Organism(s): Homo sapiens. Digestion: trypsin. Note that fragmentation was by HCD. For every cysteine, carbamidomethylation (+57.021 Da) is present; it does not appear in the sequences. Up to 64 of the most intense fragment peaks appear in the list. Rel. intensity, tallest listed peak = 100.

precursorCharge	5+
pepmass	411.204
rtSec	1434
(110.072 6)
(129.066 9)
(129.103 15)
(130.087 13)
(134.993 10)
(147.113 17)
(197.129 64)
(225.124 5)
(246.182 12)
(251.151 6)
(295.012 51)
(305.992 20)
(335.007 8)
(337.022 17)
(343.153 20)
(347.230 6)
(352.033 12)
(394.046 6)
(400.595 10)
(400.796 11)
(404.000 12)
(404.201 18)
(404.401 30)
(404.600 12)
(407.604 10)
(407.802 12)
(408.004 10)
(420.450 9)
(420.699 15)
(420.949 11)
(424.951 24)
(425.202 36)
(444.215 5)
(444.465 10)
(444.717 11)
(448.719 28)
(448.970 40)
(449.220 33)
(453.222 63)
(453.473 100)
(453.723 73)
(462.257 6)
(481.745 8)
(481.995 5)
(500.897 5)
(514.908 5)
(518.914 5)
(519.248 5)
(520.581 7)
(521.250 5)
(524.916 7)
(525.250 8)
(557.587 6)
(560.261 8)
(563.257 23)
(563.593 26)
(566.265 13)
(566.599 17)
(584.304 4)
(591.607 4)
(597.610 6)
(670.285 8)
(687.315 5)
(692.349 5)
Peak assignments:
y1 147.113
y14+++ iso1 566.599
y1-H2O 129.103
y14+++ 566.265
y1-NH3 130.087
y2 246.182
p-NH3^5 407.802
p-H2O^5 407.604
p-NH3^5 iso1 408.004
y13+++ 520.581
immonium H 110.072
y4 462.257
y3 347.230
b2-H2O 225.124
y6 692.349
Peptide: EILHN(deam)TEKEQHTEDTVK [tentative]; EILHNTEKEQ(deam)HTEDTVK [tentative]
The peaks do not settle the modification site.
From protein: Leucine-rich repeat flightless-interacting protein 1 (LRRFIP1, Q32MZ4); Location: 316-332; Taxon: Homo sapiens